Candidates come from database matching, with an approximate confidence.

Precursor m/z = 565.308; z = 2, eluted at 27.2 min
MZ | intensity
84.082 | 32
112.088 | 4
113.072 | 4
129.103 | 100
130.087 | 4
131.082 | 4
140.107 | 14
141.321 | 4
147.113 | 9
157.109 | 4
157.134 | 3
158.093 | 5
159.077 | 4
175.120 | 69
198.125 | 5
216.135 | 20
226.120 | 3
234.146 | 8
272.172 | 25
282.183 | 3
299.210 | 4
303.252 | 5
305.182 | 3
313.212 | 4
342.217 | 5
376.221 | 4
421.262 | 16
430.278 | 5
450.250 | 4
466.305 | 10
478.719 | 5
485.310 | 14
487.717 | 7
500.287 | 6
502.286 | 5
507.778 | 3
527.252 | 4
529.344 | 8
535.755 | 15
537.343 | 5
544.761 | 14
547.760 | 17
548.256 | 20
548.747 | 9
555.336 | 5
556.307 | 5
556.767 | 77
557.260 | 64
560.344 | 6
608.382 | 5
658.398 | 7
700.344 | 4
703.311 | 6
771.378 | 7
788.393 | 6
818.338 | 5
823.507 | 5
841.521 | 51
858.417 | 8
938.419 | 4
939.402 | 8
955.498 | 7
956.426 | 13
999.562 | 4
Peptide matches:
1) SNNREVAK[Propionyl]R - about even, 40%
2) something else - about even, 60%
Observed mass: 1128.601 Da
Assigned peaks: 175.120 y(1), 430.278 y(3), 529.344 y(4), 658.398 y(5), 700.344 b(6), 771.378 b(7), 955.498 b(8), 157.109 y(1)-H2O, 158.093 y(1)-NH3, 342.217 y(2)-NH3, 556.307 precursor-H2O²⁺, 112.088 imm R-NH3

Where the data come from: The origin of the sample is Homo sapiens. Sample details: strain: U2OS; material: cells (histone gel bands from total extract). For digestion, trypsin was used. Spectra from Q Exactive HF, fragmentation method HCD.